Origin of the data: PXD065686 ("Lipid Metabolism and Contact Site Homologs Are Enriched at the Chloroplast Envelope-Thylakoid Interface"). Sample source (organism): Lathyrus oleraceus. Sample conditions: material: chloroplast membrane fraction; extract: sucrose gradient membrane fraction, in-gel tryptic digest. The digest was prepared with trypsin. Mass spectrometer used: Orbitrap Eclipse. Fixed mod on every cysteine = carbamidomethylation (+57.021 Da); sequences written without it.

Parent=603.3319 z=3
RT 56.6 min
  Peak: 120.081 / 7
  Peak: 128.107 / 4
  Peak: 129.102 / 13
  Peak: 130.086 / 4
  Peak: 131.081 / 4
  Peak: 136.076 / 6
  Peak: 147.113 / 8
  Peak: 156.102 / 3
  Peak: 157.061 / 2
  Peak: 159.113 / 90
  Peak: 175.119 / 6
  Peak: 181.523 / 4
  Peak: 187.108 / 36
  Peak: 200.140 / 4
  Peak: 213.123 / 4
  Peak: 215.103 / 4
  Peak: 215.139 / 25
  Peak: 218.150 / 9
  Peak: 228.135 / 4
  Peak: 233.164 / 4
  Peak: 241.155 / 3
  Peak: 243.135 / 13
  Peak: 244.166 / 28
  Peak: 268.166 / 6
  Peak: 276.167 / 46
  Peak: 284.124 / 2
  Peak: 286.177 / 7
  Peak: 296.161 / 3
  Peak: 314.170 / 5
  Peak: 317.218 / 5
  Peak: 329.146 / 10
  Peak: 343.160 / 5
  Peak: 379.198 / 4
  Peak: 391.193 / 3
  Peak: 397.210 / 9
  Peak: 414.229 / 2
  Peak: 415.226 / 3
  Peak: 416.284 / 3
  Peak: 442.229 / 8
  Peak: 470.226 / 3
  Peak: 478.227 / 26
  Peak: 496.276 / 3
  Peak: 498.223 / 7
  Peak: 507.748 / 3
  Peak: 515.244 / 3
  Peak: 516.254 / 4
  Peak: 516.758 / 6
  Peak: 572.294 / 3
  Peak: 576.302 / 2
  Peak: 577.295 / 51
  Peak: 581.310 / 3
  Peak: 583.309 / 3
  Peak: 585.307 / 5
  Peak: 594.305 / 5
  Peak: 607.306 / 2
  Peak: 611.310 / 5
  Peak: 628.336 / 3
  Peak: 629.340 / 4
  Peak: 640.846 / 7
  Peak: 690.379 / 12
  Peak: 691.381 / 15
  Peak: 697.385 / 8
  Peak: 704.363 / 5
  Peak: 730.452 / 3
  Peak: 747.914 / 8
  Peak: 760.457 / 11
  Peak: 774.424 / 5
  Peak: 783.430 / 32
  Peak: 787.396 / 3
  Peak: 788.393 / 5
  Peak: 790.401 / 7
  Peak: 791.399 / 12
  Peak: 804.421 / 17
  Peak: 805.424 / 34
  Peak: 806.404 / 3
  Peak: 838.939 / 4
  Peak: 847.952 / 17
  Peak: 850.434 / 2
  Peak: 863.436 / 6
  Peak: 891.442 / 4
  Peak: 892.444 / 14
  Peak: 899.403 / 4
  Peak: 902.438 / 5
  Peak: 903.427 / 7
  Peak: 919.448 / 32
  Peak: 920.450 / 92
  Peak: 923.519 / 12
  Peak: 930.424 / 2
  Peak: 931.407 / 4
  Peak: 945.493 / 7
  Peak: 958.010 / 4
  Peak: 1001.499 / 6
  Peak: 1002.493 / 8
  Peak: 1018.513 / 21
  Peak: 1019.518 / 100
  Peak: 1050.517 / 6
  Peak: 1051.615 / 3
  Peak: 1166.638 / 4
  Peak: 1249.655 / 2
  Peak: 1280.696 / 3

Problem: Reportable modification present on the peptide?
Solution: No, none.

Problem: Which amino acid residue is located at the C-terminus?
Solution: Lysine (K).

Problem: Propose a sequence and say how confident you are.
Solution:
1. LEATLNDKYGVSTVVAK | 99%

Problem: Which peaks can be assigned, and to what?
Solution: 147.113 (y1) | 218.150 (y2) | 317.218 (y3) | 159.113 (y3++) | 416.284 (y4) | 760.457 (y8) | 923.519 (y9) | 1051.615 (y10) | 1166.638 (y11) | 1280.696 (y12) | 640.846 (y12++) | 697.385 (y13++) | 747.914 (y14++) | 783.430 (y15++) | 847.952 (y16++) | 243.135 (b2) | 314.170 (b3) | 129.102 (y1-H2O) | 130.086 (y1-NH3) | 200.140 (y2-H2O) | 774.424 (y15-H2O++) | 838.939 (y16-H2O++) | 296.161 (b3-H2O) | 397.210 (b4-H2O) | 516.254 (b9-NH3++) | 594.305 (b11-NH3++) | 215.139 (a2) | 286.177 (a3) | 343.160 (int LND) | 136.076 (Imm-Y)

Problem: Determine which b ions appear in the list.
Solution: b2 and b3.

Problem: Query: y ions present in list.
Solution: y1, y2, y3, y4, y8, y9, y10, y11, y12, y13, y14, y15 and y16.

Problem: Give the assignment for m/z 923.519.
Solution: The ion observed at m/z 923.519 is y9. It represents the last 9 residues (YGVSTVVAK), charge 1+.

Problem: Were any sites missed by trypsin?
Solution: 1 altogether: after K8.